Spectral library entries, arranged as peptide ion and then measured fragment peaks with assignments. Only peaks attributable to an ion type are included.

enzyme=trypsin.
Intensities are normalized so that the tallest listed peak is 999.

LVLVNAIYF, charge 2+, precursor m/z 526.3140
136.075   999 "imm. Y";
120.081   536 "imm. F";
166.086   368 "y(1)";
329.148   216 "y(2)";
398.238   210 "int LVNA";
213.160   180 "b(2)";
326.241   170 "b(3)";
185.164   167 "a(2)";
299.172   118 "int NAI";
610.395   114 "b(6)";
285.156   81 "int VNA"
Probability correct: 98%